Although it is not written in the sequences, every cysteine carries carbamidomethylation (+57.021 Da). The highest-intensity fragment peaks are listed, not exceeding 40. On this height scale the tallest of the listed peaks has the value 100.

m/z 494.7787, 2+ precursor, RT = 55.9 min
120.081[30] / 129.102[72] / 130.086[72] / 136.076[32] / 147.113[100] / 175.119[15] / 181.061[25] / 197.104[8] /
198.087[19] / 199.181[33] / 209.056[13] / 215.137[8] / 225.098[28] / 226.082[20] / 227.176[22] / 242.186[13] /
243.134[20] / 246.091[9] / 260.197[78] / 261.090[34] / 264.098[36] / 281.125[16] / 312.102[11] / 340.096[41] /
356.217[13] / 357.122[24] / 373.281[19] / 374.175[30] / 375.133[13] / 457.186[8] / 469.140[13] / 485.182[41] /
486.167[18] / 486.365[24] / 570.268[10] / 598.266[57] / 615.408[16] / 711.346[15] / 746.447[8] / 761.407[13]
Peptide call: QNMELILK (99%)
Monoisotopic mass: 987.5423 Da
Ions assigned: 129.102 y1-H2O, 130.086 y1-NH3, 147.113 y1, 199.181 internal-LI-CO, 215.137 internal-EL-CO, 225.098 b2-H2O, 226.082 b2-NH3, 227.176 internal-LI, 242.186 y2-H2O, 243.134 internal-EL, 246.091 internal-NM, 260.197 y2, 261.090 internal-ME, 356.217 internal-ELI, 357.122 b3-NH3, 373.281 y3, 374.175 internal-MEL, 375.133 internal-NME, 485.182 b4-H2O, 486.167 b4-NH3, 486.365 y4, 598.266 b5-H2O, 615.408 y5, 711.346 b6-H2O, 746.447 y6

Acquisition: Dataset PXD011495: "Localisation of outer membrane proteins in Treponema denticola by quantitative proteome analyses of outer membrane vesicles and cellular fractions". Sample origin: Treponema denticola ATCC 35405. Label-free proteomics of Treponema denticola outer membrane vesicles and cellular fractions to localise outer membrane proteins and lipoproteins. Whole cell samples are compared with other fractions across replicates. Sample conditions: strain: ATCC 35405. The proteins had been digested by trypsin. The instrument was Q Exactive.